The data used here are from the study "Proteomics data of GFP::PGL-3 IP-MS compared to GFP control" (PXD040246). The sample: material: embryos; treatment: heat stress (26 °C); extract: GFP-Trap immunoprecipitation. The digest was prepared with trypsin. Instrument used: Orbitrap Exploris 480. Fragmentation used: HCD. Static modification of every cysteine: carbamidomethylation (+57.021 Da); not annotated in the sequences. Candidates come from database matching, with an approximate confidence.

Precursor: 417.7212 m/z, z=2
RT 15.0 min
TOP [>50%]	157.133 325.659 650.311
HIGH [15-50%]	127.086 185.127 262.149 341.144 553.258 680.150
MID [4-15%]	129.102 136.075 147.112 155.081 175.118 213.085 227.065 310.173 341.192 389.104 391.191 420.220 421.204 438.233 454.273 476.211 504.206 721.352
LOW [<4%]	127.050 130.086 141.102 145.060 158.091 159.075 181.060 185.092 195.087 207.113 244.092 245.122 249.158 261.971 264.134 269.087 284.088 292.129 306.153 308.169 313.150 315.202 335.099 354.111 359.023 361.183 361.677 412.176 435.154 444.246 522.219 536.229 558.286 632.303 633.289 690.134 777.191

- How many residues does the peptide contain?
  A total of 7 residues.

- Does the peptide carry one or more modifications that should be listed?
  No, nothing to report.

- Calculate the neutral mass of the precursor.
  833.428 Da, the result of (m/z minus 1.00728) times 2.

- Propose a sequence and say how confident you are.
  LAPDQYK (near certain)

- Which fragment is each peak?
  325.659	y5²⁺
650.311	y5
157.133	a2
185.127	b2
553.258	y4
341.144	internal PDQ
129.102	y1-H2O
721.352	y6
136.075	imm. Y
438.233	y3
147.112	y1
504.206	internal PDQY
421.204	y3-NH3
213.085	internal PD
310.173	y2
420.220	y3-H2O
130.086	y1-NH3
244.092	internal DQ
185.092	internal PD-CO
632.303	y5-H2O
633.289	y5-NH3
292.129	internal QY
264.134	internal QY-CO
536.229	y4-NH3

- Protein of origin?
  Nucleolar protein 56 (nol-56, Q21276), residues 206 to 212.

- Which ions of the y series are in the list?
  y1, y2, y3, y4, y5 and y6.

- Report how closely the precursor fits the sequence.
  A theoretical m/z of 417.7214 puts the error at -0.6 ppm.

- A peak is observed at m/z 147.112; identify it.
  The peak at m/z 147.112 is y1: the last residue (K), charge 1+.